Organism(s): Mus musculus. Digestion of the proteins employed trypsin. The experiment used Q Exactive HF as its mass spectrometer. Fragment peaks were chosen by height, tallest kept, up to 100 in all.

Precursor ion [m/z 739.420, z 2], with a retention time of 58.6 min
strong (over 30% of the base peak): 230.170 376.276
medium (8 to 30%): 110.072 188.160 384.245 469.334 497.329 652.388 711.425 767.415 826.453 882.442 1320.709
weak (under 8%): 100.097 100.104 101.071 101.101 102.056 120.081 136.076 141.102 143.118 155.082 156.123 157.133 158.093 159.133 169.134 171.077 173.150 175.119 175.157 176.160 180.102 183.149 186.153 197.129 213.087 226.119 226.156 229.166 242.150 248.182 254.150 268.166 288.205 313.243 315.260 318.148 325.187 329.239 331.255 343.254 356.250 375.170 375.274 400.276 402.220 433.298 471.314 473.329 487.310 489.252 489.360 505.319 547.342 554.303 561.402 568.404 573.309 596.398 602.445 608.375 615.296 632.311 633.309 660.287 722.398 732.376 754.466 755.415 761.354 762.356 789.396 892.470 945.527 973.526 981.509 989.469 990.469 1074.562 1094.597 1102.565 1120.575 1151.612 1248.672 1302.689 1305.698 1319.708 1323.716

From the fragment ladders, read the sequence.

The precursor at m/z 739.420 with charge 2+ has a neutral mass of 1476.825 Da.

y ladder, starting at 19.018 for water plus a proton, read from the C-terminus:
y1 376.276: +357.258 = K(+229.16)
y2 505.319: +129.043 = E
y3 652.388: +147.069 = F
y4 767.415: +115.027 = D
y5 882.442: +115.027 = D
y6 981.509: +99.067 = V
y7 1094.597: +113.088 = L/I
y8 1151.612: +57.015 = G
Mass difference, last y ion to MH+: 326.22 = P with the terminal +229.16

b ladder (N-terminus first), start = proton (1.007):
b2 384.245: +383.238 = tentatively G + P, after taking off the terminal +229.16, order unknown
b3 497.329: +113.084 = L/I
b4 596.398: +99.069 = V
b5 711.425: +115.027 = D
b6 826.453: +115.028 = D
b7 973.526: +147.073 = F
b8 1102.565: +129.039 = E
Whole peptide (MH+, less water) minus the last b ion: 357.26 = K(+229.16)

Result: [TMT6plex]-PGLVDDFEK[TMT6plex], 1476.823 Da (calculated). The masses do not tell L from I, so that choice is not read from the ladders.

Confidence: 0.99
Peak labels: 230.170: cleaved tag, 376.276: y1, 652.388: y3, 497.329: b3, 826.453: b6, 384.245: b2, 469.334: a3, 711.425: b5, 767.415: y4, 882.442: y5, 596.398: b4, 505.319: y2, 981.509: y6, 120.081: immonium F, 568.404: a4, 102.056: immonium E, 1102.565: b8, 973.526: b7, 356.250: a2, 1151.612: y8, 1094.597: y7, 1074.562: a8, 487.310: y2-H2O, 945.527: a7